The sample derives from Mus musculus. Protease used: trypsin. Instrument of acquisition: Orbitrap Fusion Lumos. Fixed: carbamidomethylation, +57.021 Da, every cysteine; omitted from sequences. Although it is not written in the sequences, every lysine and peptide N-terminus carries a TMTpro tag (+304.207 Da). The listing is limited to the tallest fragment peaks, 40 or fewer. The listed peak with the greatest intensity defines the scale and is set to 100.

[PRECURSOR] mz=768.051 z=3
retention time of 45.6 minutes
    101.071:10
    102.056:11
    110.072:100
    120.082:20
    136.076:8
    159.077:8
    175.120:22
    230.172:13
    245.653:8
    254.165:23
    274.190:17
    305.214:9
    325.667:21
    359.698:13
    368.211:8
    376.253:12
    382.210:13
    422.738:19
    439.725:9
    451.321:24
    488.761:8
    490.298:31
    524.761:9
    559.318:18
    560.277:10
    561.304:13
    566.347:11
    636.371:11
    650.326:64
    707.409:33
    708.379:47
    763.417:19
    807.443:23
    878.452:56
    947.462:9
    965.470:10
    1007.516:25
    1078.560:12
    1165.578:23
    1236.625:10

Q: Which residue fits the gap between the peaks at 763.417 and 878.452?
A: A difference of 115.035 is observed; it matches aspartate (D), residue mass 115.027.

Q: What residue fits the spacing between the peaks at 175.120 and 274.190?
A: The gap equals 99.070 and corresponds to valine (V), which has a residue mass of 99.068.

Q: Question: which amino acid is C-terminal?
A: Arginine (R).

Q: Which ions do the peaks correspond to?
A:
175.12 y1 +R
274.19 y2 +V
561.30 y5 +ASE
708.38 y6 +F
807.44 y7 +V
1007.52 y9 +EA
1078.56 y10 +A
1165.58 y11 +S
1236.63 y12 +A
376.25 b1 +A
490.30 b2 +N
650.33 b3 +C
763.42 b4 +I
878.45 b5 +D
965.47 b6 +S
947.46 b6-H2O
159.08 int AS
102.06 imm(E)
120.08 imm(F)
305.21 tag ion

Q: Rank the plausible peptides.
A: ANCIDSTASAEAVFASEVR - near certain

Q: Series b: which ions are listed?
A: b1, b2, b3, b4, b5 and b6.

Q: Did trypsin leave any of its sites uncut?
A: None present.

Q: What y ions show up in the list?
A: y1, y2, y5, y6, y7, y9, y10, y11 and y12.